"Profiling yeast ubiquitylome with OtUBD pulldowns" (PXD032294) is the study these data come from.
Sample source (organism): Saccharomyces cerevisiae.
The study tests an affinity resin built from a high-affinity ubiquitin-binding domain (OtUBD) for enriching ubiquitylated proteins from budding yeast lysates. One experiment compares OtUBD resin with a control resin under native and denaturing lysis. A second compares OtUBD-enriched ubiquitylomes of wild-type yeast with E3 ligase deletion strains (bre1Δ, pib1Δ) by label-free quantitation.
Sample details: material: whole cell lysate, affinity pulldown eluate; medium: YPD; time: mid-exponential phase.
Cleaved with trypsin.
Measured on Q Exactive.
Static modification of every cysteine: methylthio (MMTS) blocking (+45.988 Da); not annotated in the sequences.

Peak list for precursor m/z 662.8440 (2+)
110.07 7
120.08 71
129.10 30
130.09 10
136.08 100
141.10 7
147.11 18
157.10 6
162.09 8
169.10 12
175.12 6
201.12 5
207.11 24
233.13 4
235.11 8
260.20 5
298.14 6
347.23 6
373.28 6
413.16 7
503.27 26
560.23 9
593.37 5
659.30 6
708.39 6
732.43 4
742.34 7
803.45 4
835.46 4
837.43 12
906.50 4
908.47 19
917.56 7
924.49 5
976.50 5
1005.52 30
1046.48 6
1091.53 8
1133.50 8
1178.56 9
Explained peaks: 147.11 -> y1 +K | 347.23 -> y3 +TV | 593.37 -> y5 +FV | 708.39 -> y6 +D | 837.43 -> y7 +E | 908.47 -> y8 +A | 1005.52 -> y9 +P | 503.27 -> y9++ | 157.10 -> b2 +GV | 130.09 -> y1-NH3 | 129.10 -> a2 | 141.10 -> internal-PA-CO | 169.10 -> internal-PA | 201.12 -> internal-VT | 298.14 -> internal-PAE | 413.16 -> internal-PAED | 560.23 -> internal-PAEDF | 659.30 -> internal-PAEDFV | 120.08 -> imm(F) | 136.08 -> imm(Y)
Assignment: GVYPAEDFVTVK - 99%
Mods: none
Monoisotopic mass: 1323.6711 Da
Explained intensity: 74%
Cleavages seen: 8 of 11
Protein match: Mitotic spindle checkpoint component MAD2 (MAD2, P40958)
Species: Saccharomyces cerevisiae
Residues whose order the peaks leave open: G1-V2, F8-V9, T10-V11